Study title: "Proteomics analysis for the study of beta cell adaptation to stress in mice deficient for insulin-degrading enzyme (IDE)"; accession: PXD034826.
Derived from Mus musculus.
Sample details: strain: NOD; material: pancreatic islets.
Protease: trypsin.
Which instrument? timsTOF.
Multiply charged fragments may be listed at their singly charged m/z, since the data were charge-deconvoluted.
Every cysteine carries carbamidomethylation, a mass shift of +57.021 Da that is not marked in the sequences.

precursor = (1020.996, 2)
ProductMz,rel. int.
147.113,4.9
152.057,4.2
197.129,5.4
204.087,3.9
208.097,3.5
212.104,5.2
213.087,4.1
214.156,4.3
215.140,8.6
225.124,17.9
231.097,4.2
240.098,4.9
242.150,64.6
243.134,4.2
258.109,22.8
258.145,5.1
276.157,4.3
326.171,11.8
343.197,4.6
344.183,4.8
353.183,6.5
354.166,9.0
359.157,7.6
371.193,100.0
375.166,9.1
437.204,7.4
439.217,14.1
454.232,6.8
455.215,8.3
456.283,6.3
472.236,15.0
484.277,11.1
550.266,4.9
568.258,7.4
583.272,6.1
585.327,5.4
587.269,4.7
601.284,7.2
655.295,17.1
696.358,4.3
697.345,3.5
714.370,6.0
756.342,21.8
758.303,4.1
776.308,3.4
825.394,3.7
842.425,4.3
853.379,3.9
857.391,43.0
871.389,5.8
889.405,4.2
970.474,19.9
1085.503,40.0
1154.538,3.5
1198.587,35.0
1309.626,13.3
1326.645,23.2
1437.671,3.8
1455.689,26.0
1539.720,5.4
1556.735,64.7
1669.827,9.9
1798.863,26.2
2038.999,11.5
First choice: IQEITEQLDITTSEYEK via the M+1 peak
Conf.: good
PTMs: none; Chemical formula: C88H142N20O35; Calculated mass: 2038.9946 Da; Backbone bonds with an ion: 15 of 16; Source protein: 60 kDa heat shock protein, mitochondrial (Hspd1, P63038); Protein positions: 371-387; Observed mass: 2039.977 Da (M+1 peak)
Assignments:
147.11,y1
276.16,y2
439.22,y3
568.26,y4
655.30,y5
756.34,y6
857.39,y7
970.47,y8
1085.50,y9
1198.59,y10
1326.65,y11
1455.69,y12
1556.74,y13
1669.83,y14
1798.86,y15
242.15,b2
371.19,b3
484.28,b4
585.33,b5
714.37,b6
842.43,b7
258.15,y2-H2O
1309.63,y11-NH3
1437.67,y12-H2O
1539.72,y13-NH3
225.12,b2-NH3
353.18,b3-H2O
354.17,b3-NH3
696.36,b6-H2O
697.35,b6-NH3
825.39,b7-NH3
214.16,a2
343.20,a3
456.28,a4
197.13,int. IT-H2O
213.09,int. TE-H2O
215.14,int. IT
231.10,int. TE
240.10,int. QE-H2O
243.13,int. EI
258.11,int. QE
326.17,int. EIT-H2O
344.18,int. EIT
359.16,int. TEQ